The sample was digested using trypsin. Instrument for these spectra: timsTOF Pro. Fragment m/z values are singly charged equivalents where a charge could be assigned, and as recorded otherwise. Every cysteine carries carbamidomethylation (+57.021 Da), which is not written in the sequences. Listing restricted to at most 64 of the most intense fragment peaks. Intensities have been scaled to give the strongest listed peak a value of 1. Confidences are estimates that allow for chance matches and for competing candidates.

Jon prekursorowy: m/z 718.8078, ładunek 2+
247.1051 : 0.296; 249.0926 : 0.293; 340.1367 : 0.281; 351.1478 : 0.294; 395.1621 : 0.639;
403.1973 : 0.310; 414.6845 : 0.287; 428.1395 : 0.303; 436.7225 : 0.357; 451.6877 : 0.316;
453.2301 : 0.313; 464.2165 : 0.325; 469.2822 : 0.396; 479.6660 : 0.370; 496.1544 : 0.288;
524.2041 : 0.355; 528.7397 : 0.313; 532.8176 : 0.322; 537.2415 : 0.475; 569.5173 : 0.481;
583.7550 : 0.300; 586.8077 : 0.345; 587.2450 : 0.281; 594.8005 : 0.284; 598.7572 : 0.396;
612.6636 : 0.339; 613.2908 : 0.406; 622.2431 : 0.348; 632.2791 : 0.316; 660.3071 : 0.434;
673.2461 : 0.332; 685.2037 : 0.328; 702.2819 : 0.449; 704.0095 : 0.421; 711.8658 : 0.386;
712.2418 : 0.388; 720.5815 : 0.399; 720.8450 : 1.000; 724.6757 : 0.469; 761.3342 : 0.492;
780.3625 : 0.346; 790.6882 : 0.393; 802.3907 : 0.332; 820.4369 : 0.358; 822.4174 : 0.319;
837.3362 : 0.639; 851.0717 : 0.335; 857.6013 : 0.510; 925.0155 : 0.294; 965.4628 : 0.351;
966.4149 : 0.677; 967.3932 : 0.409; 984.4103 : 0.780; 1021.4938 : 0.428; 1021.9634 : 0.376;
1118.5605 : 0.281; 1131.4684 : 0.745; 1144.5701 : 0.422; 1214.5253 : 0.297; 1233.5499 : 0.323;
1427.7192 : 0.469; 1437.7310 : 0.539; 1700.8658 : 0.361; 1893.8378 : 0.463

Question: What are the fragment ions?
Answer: 395.1621 b3 +QHE, 524.2041 b4 +E, 837.3362 b7 +PES, 984.4103 b8 +F, 1131.4684 b9 +F, 249.0926 b2-17, 967.3932 b8-17, 1214.5253 b10-18

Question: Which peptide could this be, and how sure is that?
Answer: QHEEPESFFTW
Confidence: very high
Other possibilities: none